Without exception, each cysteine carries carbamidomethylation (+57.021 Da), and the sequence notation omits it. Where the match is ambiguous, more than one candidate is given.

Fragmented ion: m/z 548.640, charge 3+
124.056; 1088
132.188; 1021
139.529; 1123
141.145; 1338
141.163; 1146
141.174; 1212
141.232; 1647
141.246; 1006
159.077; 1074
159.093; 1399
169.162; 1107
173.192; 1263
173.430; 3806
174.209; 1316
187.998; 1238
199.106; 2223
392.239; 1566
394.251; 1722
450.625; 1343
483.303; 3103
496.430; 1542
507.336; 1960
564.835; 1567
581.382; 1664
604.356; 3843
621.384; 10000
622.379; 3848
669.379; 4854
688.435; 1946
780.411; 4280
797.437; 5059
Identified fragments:
483.303 y4
669.379 y5 +W
797.437 y6 +Q
394.251 b4
507.336 b5 +L
621.384 b6 +N
780.411 y6-NH3
604.356 b6-NH3
159.093 W immonium
Sequence: K[Label:13C(6)15N(2)]GISLNPEQWSQLK[Label:13C(6)15N(2)] 0.90
PTMs: a heavy SILAC label on K1 and a heavy SILAC label on K14
Elemental formula: C61[13C]12H118N16[15N]4O22
Theoretical neutral mass: 1642.9014 Da
Explained intensity: 51%
Bonds covered: 6 of 13
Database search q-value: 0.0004
Protein's organism: Homo sapiens
Neutral mass: 1642.898 Da
Residues whose order the peaks leave open: K1-S4, P7-E8, S11-K14

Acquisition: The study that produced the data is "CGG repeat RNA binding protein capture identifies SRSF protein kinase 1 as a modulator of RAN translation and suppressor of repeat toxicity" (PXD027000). The sample originates from Homo sapiens. Experimental condition: strain: HEK293T; material: cells; extract: FLAG pull-down of PP7-tagged RNA. For digestion, trypsin was used. MS/MS on Orbitrap Fusion, fragmentation by HCD.